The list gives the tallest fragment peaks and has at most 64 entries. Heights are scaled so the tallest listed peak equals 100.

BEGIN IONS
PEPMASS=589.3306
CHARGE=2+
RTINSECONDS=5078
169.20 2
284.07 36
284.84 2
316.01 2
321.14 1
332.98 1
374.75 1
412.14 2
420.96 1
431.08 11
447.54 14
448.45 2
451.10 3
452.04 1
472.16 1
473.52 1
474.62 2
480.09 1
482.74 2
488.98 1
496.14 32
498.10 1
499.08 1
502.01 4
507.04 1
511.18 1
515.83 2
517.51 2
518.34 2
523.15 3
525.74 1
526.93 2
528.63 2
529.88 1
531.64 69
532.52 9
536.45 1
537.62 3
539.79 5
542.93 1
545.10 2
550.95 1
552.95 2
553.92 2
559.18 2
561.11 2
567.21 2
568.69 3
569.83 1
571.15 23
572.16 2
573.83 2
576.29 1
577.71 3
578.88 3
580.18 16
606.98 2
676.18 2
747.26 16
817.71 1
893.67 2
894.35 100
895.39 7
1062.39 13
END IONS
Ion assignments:
284.07 y3
431.08 y4
502.01 y5
676.18 b4
747.26 b5
894.35 b6
1062.39 b8
580.18 p-H2O++
895.39 b6 isotope
Putative peptide: (+304.21)-VNSAAFPAP (near certain, 98%)
PTMs: a TMTpro tag on the N-terminus
Theoretical neutral mass: 1176.6464 Da
Mass error: +0.2 ppm
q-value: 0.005
Observed mass: 1176.647 Da
Peptide ends: one end was not made by the enzyme
Residues the ladder does not order: V1-A4, P7-A8

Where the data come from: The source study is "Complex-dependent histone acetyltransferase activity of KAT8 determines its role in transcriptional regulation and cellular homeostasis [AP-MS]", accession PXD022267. The material is from Homo sapiens. Sample details: strain: THP-1; material: cells, anti-FLAG immunoprecipitate; treatment: anti-FLAG pull-down; mixed bait: parental, FLAG-KANSL2, FLAG-KANSL3, FLAG-KAT8. Enzyme used for proteolysis: trypsin. Mass spectrometer: Orbitrap Fusion Lumos. Fragmentation method: CID. MS2 resolution: low (0.5 m/z tolerance).